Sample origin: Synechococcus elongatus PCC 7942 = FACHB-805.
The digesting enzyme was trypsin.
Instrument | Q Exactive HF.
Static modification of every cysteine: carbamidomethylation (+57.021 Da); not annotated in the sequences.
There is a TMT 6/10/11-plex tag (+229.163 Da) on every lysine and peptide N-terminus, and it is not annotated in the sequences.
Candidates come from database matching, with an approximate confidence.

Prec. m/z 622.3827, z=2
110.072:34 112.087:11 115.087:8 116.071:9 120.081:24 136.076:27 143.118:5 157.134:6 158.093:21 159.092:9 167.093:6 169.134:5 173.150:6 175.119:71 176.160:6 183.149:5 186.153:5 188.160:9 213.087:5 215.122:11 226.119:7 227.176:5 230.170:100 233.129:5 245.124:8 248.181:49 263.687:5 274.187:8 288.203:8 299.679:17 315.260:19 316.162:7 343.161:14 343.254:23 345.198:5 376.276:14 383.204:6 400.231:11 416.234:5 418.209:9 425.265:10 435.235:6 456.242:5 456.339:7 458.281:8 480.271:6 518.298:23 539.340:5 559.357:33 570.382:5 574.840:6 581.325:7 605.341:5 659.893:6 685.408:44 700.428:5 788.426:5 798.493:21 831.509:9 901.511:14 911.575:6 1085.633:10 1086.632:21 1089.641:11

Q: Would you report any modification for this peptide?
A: No, nothing to report.

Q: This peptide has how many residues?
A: Its length is 9 residues.

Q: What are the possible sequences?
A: IINDLIASR - very strong, 99%

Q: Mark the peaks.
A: 112.087 (imm. R-NH3); 158.093 (y1-NH3); 175.119 (y1); 230.170 (whole tag); 245.124 (y2-NH3); 315.260 (a1); 316.162 (y3-NH3); 343.161 (int(IND)); 343.254 (b1); 456.339 (b2); 559.357 (y5); 570.382 (b3); 685.408 (b4); 788.426 (y7); 798.493 (b5); 901.511 (y8); 911.575 (b6)

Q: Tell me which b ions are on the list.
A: b1, b2, b3, b4, b5 and b6.

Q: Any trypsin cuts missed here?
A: No.